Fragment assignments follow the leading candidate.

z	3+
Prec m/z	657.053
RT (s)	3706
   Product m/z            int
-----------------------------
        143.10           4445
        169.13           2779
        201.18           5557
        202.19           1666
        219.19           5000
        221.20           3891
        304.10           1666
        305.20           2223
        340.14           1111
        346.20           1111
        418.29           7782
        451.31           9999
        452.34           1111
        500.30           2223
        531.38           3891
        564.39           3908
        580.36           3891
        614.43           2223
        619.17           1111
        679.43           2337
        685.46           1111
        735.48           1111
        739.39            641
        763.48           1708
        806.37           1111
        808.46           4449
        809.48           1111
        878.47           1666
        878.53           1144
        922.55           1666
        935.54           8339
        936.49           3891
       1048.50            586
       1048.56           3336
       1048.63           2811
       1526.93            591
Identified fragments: y1 +K[iTRAQ8plex] (451.31) | y2 +I (564.39) | y3 +D (679.43) | y4 +E (808.46) | b1 +[iTRAQ8plex]-I (418.29) | b2 +L (531.38) | b4 +TM (763.48) | b5 +D (878.47) | b3-H2O (614.43)
Best match: [iTRAQ8plex]-ILTMDGLIEDIK[iTRAQ8plex]
Match confidence: 99%
Calculated mass: 1968.1427 Da
Intensity explained: 37%
Bonds covered: 8 of 11
Species: Homo sapiens
Precursor neutral mass: 1968.137 Da
Order not fixed by the main ion series: T3-M4, G6-I8

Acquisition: The biological source of the sample is Homo sapiens. Sample conditions: strain: Calu-3; material: cells. Proteins were cut into peptides with trypsin. The mass spectrometer used for acquisition was TripleTOF 5600.